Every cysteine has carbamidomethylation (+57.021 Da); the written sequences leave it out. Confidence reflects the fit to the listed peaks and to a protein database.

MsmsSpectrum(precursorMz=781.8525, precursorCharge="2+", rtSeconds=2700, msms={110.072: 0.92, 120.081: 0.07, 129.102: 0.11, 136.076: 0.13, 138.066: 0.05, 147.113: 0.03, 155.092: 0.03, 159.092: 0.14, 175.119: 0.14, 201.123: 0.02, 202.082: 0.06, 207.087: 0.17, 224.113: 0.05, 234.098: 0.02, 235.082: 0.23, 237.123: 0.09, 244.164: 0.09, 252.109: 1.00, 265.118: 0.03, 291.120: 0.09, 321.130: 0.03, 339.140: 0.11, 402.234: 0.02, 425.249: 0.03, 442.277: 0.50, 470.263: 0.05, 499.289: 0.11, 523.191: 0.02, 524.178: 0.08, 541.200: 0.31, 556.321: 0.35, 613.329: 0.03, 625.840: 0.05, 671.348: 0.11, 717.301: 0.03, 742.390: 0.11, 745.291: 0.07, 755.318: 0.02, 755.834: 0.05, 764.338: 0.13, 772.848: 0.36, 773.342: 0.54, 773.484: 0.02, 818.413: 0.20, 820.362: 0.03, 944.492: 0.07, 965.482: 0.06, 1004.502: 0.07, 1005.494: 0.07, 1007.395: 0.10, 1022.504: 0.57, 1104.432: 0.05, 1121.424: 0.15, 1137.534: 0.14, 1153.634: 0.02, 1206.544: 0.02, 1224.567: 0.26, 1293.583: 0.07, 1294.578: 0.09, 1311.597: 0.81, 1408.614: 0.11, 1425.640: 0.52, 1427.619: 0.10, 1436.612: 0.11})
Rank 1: HNSSDGFFN[+0.9840]NGPLR
Match confidence: more likely than not, 80%
Alternative assignments: HNSSDGFFNN[+0.9840]GPLR (less likely, 20%)
Protein's organism: Homo sapiens
Measured neutral mass: 1561.690 Da
What each peak is, assuming the first:
110.072: imm(H)
120.081: imm(F)
175.119: y1+
202.082: NS internal
224.113: a2+
234.098: b2-H2O+
235.082: b2-NH3+
252.109: b2+
321.130: b3-H2O+
339.140: b3+
425.249: y4-NH3+
442.277: y4+
523.191: b5-H2O+
524.178: b5-NH3+
541.200: b5+
556.321: y5+
671.348: y6+
745.291: b7+
772.848: p-H2O++
773.342: p-NH3++
818.413: y7+
965.482: y8+
1022.504: y9+
1121.424: b10+
1137.534: y10+
1206.544: y11-H2O+
1224.567: y11+
1293.583: y12-H2O+
1294.578: y12-NH3+
1311.597: y12+
1408.614: y13-NH3+
1425.640: y13+

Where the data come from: Organism of origin: Homo sapiens. Proteins were subjected to digestion with trypsin. The method of fragmentation was HCD.